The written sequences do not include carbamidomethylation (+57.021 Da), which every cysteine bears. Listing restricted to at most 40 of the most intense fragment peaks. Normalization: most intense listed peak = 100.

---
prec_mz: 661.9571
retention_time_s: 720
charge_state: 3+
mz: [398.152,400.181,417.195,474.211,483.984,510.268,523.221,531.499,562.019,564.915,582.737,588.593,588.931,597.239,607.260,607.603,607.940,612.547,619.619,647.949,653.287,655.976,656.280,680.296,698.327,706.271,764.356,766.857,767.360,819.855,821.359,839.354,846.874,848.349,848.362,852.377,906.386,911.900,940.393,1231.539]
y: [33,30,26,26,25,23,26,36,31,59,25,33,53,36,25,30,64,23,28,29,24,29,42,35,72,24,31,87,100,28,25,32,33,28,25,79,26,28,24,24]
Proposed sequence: YGACHTTRPPYFGEGDR [very likely, 90%]
Mods: only the fixed ones
Formula: C86H122N26O27S
Theoretical neutral mass: 1982.8693 Da
Precursor error: -10.0 ppm
Backbone bonds with an ion: 8 of 16
Residues whose order the peaks leave open: T6-R8, P10-Y11, F12-R17
Fragment matches: b8^2+ at 474.21; y14^3+ at 564.92; y15^3+ at 588.59; y15^3+ 13C at 588.93; y16^3+ at 607.60; y16^3+ 13C at 607.94; p-17^3+ at 656.28; y6 at 680.30; y12^2+ at 698.33; y13^2+ at 766.86; y13^2+ 13C at 767.36; b15-17^2+ at 839.35; y14^2+ at 846.87; y8 at 940.39

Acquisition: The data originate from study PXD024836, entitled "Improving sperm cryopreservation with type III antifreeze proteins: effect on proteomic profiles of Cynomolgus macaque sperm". Proteolysis was carried out with trypsin. Spectra were acquired on timsTOF Pro.